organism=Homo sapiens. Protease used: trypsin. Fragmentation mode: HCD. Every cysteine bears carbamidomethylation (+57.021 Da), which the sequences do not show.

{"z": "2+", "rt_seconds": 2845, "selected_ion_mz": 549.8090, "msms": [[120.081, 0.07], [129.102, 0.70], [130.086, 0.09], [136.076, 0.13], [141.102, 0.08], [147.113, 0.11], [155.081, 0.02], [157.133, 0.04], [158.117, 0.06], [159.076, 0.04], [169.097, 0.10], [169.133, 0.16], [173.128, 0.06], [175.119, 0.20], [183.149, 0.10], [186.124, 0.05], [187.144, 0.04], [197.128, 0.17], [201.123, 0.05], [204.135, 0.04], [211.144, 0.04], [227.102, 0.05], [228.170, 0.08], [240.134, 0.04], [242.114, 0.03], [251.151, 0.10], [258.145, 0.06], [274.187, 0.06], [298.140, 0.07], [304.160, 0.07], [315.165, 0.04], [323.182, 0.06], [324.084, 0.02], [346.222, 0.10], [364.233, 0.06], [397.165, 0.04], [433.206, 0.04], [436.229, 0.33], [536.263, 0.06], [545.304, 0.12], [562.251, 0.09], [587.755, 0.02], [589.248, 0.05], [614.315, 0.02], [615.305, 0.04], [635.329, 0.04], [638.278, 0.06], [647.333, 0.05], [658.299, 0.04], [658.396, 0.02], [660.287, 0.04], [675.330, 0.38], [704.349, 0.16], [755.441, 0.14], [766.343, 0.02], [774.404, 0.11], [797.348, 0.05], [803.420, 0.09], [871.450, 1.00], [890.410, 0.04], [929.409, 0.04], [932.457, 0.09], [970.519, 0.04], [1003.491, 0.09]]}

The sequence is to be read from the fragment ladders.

The 2+ precursor at m/z 549.8090 corresponds to a neutral mass of 1097.603 Da.

y ladder, read from the C-terminal end, beginning with water plus a proton (19.018):
y1 175.119: +156.101 = R
y2 304.160: +129.041 = E
y3 433.206: +129.046 = E
y4 562.251: +129.045 = possibly E
y5 675.330: +113.079 = L/I
y6 774.404: +99.074 = V
y7 871.450: +97.046 = P
y8 970.519: +99.069 = V
Gap from the last y ion to MH+: 128.09 = K

From these steps alone: KVPVL[129.045 Da]EER. L is written for L/I.

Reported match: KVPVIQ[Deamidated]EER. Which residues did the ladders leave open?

Q[Deamidated] weighs 129.043, for the gap of 129.045.
Total: 1097.608 Da calculated, 1097.603 Da from the precursor.

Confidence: high
Fragment assignments:
y_1 175.119
b_4-NH3++ 204.135
b_2-NH3 211.144
b_2 228.170
y_2 304.160
y_3 433.206
y_7++ 436.229
y_4 562.251
y_5-NH3 658.299
y_5 675.330
y_6 774.404
y_7 871.450
y_8 970.519